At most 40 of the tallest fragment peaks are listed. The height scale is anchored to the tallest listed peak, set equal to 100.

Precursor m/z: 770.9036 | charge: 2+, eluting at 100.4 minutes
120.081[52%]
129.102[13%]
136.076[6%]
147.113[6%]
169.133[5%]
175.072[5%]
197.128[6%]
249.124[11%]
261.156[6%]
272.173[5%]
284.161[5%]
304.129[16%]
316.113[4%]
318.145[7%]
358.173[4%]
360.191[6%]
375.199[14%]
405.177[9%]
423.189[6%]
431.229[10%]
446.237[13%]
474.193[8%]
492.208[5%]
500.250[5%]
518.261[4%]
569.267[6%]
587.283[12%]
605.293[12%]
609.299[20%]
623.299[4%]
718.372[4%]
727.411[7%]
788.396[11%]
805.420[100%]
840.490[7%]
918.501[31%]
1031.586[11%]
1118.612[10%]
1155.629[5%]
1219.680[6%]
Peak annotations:
  147.113 y(1)
  261.156 y(2)
  375.199 y(3)
  446.237 y(4)
  609.299 y(5)
  805.420 y(7)
  918.501 y(8)
  1031.586 y(9)
  1118.612 y(10)
  1219.680 y(11)
  175.072 b(2)
  423.189 b(4)
  623.299 b(6)
  129.102 y(1)-H2O
  358.173 y(3)-NH3
  788.396 y(7)-NH3
  304.129 b(3)-H2O
  405.177 b(4)-H2O
  492.208 b(5)-H2O
  605.293 b(6)-H2O
  718.372 b(7)-H2O
  169.133 internal-PV-CO
  197.128 internal-PV
  249.124 internal-FT
  360.191 internal-PVY
  431.229 internal-PVYA
  120.081 imm(F)
  136.076 imm(Y)
What it could be: {"SSFTSLLPVYANNK": 0.99}
Formula: C70H109N17O22; Monoisotopic mass: 1539.7933 Da; Explained intensity: 84%; Backbone bonds with an ion: 11 of 13; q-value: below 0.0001; Protein: Uncharacterized protein (NEMVEDRAFT_v1g239950, A7RQD5); Precursor neutral mass: 1539.793 Da; Stretches of unproven order: P8-V9

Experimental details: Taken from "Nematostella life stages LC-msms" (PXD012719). Material from Nematostella vectensis was analysed. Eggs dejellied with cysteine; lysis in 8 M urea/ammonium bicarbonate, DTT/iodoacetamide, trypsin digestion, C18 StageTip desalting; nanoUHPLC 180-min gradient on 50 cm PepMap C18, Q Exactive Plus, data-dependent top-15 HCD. Proteolytic enzyme: trypsin. Frag. method: HCD.